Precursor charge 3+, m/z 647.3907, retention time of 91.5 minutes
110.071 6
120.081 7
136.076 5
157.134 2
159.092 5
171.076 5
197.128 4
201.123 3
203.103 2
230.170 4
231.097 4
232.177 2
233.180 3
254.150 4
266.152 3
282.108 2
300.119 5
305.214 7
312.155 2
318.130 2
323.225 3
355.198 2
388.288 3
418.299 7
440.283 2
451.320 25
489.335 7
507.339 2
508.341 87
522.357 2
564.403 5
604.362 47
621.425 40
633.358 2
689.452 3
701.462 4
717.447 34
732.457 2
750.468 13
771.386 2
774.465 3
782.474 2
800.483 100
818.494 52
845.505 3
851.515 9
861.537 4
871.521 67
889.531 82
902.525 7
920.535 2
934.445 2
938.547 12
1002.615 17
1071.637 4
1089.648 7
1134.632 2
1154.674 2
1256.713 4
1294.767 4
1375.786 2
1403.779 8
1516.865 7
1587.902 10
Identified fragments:
- y1, 451.320
- y2, 508.341
- y3, 621.425
- y4, 750.468
- y5, 851.515
- y6, 938.547
- b1, 418.299
- b2, 489.335
- b3, 604.362
- b4, 717.447
- b5, 818.494
- b6, 889.531
- b7, 1002.615
- b8, 1089.648
- y4-H2O, 732.457
- y6-H2O, 920.535
- b5-H2O, 800.483
- b6-H2O, 871.521
- b8-H2O, 1071.637
- a4, 689.452
- a6, 861.537
- internal-IS, 201.123
- internal-TE-CO, 203.103
- internal-TE, 231.097
- internal-STE-H2O, 300.119
- internal-STE, 318.130
- intact tag, 305.214
Sequence: (+304.21)-LADITAISTELGK(+304.21), very strong, 99%
Mods: a TMTpro tag on the N-terminus and a TMTpro tag on K13
Calculated mass: 1939.1487 Da
Mass error: +0.8 ppm
Explained intensity: 82%
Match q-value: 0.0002
Order not fixed by the main ion series: none

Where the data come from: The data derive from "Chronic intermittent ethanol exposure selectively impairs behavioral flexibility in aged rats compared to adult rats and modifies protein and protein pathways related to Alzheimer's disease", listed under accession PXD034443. The sample was prepared from Rattus norvegicus. Conditions of this sample: material: hippocampus; time: aged (70 weeks old at start); tmt mix: ethanol gavage and water gavage rats; fraction: 9. Enzymatic digestion was performed using trypsin. The data come from Q Exactive HF.